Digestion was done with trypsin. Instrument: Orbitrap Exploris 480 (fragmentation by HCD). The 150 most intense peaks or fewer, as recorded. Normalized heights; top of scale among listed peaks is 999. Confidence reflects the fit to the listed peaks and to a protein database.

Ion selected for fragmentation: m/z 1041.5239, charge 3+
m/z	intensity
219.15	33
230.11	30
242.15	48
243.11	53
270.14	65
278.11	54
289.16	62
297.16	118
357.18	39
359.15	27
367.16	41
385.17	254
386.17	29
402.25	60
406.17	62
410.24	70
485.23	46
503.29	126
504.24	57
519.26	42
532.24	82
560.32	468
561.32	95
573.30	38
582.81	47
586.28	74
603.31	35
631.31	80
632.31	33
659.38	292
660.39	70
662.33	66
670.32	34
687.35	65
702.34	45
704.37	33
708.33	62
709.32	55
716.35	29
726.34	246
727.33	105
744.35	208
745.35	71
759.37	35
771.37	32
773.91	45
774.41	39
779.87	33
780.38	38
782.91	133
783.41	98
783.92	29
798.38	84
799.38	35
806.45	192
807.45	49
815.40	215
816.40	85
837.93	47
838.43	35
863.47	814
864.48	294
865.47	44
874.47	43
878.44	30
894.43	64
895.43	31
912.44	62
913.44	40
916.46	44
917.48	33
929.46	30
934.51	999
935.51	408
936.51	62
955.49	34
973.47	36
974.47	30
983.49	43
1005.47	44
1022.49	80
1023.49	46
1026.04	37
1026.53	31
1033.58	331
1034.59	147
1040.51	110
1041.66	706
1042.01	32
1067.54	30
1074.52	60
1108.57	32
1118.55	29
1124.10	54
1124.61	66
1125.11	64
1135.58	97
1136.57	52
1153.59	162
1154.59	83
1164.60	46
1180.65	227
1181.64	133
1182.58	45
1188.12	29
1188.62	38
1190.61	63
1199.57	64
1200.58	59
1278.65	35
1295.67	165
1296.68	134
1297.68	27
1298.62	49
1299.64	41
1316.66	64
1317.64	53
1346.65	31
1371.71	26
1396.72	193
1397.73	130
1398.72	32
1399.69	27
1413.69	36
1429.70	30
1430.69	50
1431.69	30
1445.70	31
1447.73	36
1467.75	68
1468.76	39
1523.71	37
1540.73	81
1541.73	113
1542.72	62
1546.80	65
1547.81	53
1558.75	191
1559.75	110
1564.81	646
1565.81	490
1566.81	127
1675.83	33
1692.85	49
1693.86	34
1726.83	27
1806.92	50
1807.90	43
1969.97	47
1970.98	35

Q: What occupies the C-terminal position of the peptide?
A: Arginine (R).

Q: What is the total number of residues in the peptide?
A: 30 amino acid residues.

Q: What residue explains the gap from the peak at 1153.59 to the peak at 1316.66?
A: The residue matching the gap of 163.07 is tyrosine (Y), residue mass 163.06.

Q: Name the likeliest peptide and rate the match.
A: GIADQTGTPAQIYNQPATDFVAGFVGTLNR, probability 99%

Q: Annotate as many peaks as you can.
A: 230.11 [internal QT] | 242.15 [b3] | 243.11 [internal NQ] | 270.14 [internal TPA] | 278.11 [internal YN] | 289.16 [y2] | 297.16 [internal PAQ] | 357.18 [b4] | 385.17 [internal PATD] | 386.17 [internal PATD isotope] | 402.25 [y3] | 406.17 [internal YNQ] | 410.24 [internal PAQI] | 485.23 [b5] | 503.29 [y4] | 519.26 [internal QIYN] | 532.24 [internal PATDF] | 560.32 [y5] | 561.32 [y5 isotope] | 573.30 [internal PAQIY] | 586.28 [b6] | 631.31 [internal PATDFV] | 659.38 [y6] | 660.39 [y6 isotope] | 687.35 [internal PAQIYN] | 716.35 [a8] | 726.34 [b8-H2O] | 744.35 [b8] | 745.35 [b8 isotope] | 773.91 [y15-H2O 2+] | 774.41 [y15-H2O 2+ isotope] | 782.91 [y15 2+] | 783.41 [y15 2+ isotope] | 783.92 [y15 2+ 2nd isotope] | 806.45 [y7] | 807.45 [y7 isotope] | 837.93 [y16-H2O 2+] | 838.43 [y16-H2O 2+ isotope] | 863.47 [y8] | 864.48 [y8 isotope] | 865.47 [y8 2nd isotope] | 894.43 [b10-H2O] | 895.43 [b10-H2O isotope] | 912.44 [b10] | 913.44 [b10 isotope] | 917.48 [y9-NH3] | 934.51 [y9] | 935.51 [y9 isotope] | 936.51 [y9 2nd isotope] | 1022.49 [b11-H2O] | 1023.49 [b11-H2O isotope] | 1033.58 [y10] | 1034.59 [y10 isotope] | 1135.58 [b12-H2O] | 1136.57 [b12-H2O isotope] | 1153.59 [b12] | 1154.59 [b12 isotope] | 1180.65 [y11] | 1278.65 [y12-NH3] | 1295.67 [y12] | 1296.68 [y12 isotope] | 1297.68 [y12 2nd isotope] | 1316.66 [b13] | 1396.72 [y13] | 1397.73 [y13 isotope] | 1398.72 [y13 2nd isotope] | 1430.69 [b14] | 1431.69 [b14 isotope] | 1467.75 [y14] | 1468.76 [y14 isotope] | 1540.73 [b15-H2O] | 1541.73 [b15-NH3] | 1542.72 [b15-NH3 isotope] | 1546.80 [y15-H2O] | 1547.81 [y15-H2O isotope] | 1558.75 [b15] | 1559.75 [b15 isotope] | 1564.81 [y15] | 1565.81 [y15 isotope] | 1566.81 [y15 2nd isotope] | 1675.83 [y16-NH3] | 1692.85 [y16] | 1693.86 [y16 isotope] | 1726.83 [b17] | 1806.92 [y17] | 1969.97 [y18] | 1970.98 [y18 isotope]

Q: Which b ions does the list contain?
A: b3, b4, b5, b6, b8, b10, b12, b13, b14, b15 and b17.

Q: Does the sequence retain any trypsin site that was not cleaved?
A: Missed cleavages: none.